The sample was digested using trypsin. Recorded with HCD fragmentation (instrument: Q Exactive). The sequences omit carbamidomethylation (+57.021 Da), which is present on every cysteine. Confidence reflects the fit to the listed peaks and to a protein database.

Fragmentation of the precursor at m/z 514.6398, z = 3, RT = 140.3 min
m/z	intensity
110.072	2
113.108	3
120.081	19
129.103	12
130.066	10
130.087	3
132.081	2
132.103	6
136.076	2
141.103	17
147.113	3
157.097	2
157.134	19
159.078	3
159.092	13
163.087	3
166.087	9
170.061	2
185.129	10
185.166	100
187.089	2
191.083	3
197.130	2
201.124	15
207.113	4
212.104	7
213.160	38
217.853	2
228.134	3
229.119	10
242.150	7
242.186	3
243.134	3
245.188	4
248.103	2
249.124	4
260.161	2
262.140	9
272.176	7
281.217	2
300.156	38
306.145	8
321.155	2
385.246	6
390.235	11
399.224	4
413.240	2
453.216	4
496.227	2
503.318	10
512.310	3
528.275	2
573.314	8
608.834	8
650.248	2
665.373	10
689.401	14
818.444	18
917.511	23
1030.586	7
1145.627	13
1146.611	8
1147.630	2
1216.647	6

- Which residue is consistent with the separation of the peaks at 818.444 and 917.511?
  Gap: 99.067 | Match: valine (V) | Residue mass: 99.068

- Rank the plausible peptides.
  * LVLADIVEWLKDK, almost certain

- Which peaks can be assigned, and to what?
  {"185.166": "a2", "300.156": "internal LAD", "213.160": "b2", "917.511": "y7", "157.134": "internal LA-CO", "818.444": "y6", "201.124": "internal DI-CO", "689.401": "y5", "159.092": "imm(W)", "1145.627": "y9", "129.103": "y1-H2O", "390.235": "y3", "503.318": "y4", "665.373": "y11 2+", "229.119": "internal DI", "185.129": "internal LA", "262.140": "y2", "608.834": "y10 2+", "573.314": "y9 2+", "1030.586": "y8", "1216.647": "y10", "399.224": "internal VLAD", "512.310": "b5", "147.113": "y1", "130.087": "y1-NH3", "242.186": "internal LK", "413.240": "internal LADI"}

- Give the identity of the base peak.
  m/z 185.166, ion a2, the first 2 residues (LV), charge 1+, minus CO.

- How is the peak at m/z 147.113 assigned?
  You are looking at y1 at m/z 147.113, which corresponds to the last residue (K), charge 1+.

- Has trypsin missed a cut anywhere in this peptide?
  The number of missed sites is 1: after K11.

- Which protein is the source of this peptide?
  6-phosphofructo-2-kinase domain-containing protein (NEMVEDRAFT_v1g234745, A7S156), residues 88 to 100.